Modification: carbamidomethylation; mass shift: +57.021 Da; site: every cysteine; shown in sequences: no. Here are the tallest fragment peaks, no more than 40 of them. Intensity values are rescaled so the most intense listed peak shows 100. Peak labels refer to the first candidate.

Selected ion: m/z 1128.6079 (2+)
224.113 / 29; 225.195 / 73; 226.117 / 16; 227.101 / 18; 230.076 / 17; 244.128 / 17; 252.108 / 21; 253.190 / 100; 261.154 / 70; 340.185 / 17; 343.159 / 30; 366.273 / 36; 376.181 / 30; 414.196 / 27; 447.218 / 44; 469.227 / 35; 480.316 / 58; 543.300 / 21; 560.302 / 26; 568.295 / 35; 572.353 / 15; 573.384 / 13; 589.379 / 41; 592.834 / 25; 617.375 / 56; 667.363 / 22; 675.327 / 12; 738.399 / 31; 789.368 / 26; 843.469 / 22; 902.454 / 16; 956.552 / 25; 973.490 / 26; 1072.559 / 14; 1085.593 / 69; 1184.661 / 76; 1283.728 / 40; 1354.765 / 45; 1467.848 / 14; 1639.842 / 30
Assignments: 261.154 -> y2 | 376.181 -> y3 | 447.218 -> y4 | 560.302 -> y5 | 675.327 -> y6 | 789.368 -> y7 | 902.454 -> y8 | 973.490 -> y9 | 1072.559 -> y10 | 1639.842 -> y15 | 253.190 -> b2 | 366.273 -> b3 | 480.316 -> b4 | 617.375 -> b5 | 843.469 -> b7 | 956.552 -> b8 | 1085.593 -> b9 | 1184.661 -> b10 | 592.834 -> b10++ | 1283.728 -> b11 | 1354.765 -> b12 | 1467.848 -> b13 | 244.128 -> y2-NH3 | 225.195 -> a2 | 589.379 -> a5 | 224.113 -> internal-NH-CO | 227.101 -> internal-PE | 230.076 -> internal-ND | 252.108 -> internal-NH | 340.185 -> internal-PEI | 343.159 -> internal-IND | 414.196 -> internal-AIND | 469.227 -> internal-PEIE | 568.295 -> internal-PEIEV | 667.363 -> internal-PEIEVV
Possible peptides:
1) [Delta:H(2)C(2)]-LLINHPEIEVVAINDIADNK, probability 90%
Theoretical neutral mass: 2255.2161 Da; Matched intensity: 93%; Backbone bonds with an ion: 16 of 19; Protein: Glyceraldehyde-3-phosphate dehydrogenase, type I (Fjoh_0228, A5FNG0); Species: Flavobacterium johnsoniae; Measured neutral mass: 2255.201 Da

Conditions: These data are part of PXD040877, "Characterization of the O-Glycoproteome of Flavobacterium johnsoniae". Species of origin: Flavobacterium johnsoniae UW101. Sample details: strain: UW101; material: soluble fraction; extract: SDS-PAGE gel bands, trypsin digest. The protein sample was treated with trypsin for digestion. Spectra from Orbitrap Fusion Lumos.